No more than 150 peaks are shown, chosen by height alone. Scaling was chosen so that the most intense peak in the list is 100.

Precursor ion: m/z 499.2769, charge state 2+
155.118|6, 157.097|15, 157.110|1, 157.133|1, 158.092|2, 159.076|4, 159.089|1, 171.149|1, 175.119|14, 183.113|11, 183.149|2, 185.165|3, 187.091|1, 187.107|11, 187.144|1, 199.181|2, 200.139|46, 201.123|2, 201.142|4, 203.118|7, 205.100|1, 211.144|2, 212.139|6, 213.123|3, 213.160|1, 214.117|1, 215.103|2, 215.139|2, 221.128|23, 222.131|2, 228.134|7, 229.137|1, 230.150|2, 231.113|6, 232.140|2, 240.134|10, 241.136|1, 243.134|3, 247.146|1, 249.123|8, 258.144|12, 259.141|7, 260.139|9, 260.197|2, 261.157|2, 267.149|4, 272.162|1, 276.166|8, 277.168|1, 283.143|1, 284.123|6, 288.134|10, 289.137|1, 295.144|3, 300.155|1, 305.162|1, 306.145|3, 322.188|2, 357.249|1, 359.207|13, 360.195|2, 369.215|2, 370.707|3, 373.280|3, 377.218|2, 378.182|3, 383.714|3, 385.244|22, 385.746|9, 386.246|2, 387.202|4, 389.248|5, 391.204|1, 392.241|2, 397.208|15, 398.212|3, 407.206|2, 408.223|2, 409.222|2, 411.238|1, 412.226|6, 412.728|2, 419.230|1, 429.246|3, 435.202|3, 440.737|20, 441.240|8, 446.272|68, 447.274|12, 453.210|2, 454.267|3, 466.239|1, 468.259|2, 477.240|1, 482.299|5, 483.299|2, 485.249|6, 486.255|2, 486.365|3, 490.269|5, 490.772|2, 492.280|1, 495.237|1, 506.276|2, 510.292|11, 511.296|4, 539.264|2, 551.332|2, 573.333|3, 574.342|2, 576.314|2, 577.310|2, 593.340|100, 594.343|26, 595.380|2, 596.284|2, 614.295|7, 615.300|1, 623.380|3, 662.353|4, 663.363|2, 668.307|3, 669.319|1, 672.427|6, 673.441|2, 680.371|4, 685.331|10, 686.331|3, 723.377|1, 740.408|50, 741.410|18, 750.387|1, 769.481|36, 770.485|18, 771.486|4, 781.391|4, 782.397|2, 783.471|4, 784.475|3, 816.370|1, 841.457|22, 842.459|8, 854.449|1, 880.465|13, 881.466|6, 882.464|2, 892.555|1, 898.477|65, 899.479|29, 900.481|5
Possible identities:
  VGTFFGITR - 0.99
Modified residues: none
Theoretical neutral mass: 996.5393 Da
Error: -0.0 ppm
Intensity explained: 60%
Source protein: Ferredoxin oxidoreductase gamma subunit (forG2, O67231)
Taxon: Aquifex aeolicus
Termini: one end was not made by the enzyme
Order not fixed by the main ion series: none
Peak annotations:
157.097	b(2)
157.110	y(1)-H2O
158.092	y(1)-NH3
159.076	int. GT
175.119	y(1)
187.144	int. IT-CO
215.139	int. IT
221.128	int. TF-CO
222.131	int. TF-CO 13C
230.150	a(3)
231.113	int. TF-H2O
240.134	b(3)-H2O
241.136	b(3)-H2O 13C
249.123	int. TF
258.144	b(3)
259.141	y(2)-NH3
267.149	int. FF-CO
272.162	int. GIT
276.166	y(2)
277.168	y(2) 13C
288.134	int. GTF-H2O
289.137	int. GTF-H2O 13C
295.144	int. FF
306.145	int. GTF
370.707	y(6)^2
387.202	b(4)-H2O
389.248	y(3)
412.226	y(7)-H2O^2
412.728	y(7)-H2O^2 13C
419.230	int. FGIT
429.246	y(4)-NH3
440.737	y(8)-H2O^2
441.240	y(8)-H2O^2 13C
446.272	y(4)
447.274	y(4) 13C
453.210	int. GTFF
490.269	precursor-H2O^2
490.772	precursor-H2O^2 13C
576.314	y(5)-NH3
593.340	y(5)
594.343	y(5) 13C
723.377	y(6)-NH3
740.408	y(6)
741.410	y(6) 13C
841.457	y(7)
842.459	y(7) 13C
880.465	y(8)-H2O
881.466	y(8)-H2O 13C
882.464	y(8)-H2O 13C2
898.477	y(8)
899.479	y(8) 13C
900.481	y(8) 13C2

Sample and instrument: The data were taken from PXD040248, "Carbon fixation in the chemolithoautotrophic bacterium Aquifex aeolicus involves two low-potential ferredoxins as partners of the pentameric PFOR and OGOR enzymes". In terms of species, the sample is from Aquifex aeolicus. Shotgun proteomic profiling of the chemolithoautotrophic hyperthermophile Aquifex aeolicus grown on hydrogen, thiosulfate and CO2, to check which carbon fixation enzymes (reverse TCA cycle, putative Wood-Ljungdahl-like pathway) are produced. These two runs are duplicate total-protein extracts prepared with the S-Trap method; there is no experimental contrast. The protein sample was treated with trypsin for digestion. The fragmentation method was HCD, and the measurements were made on Q Exactive.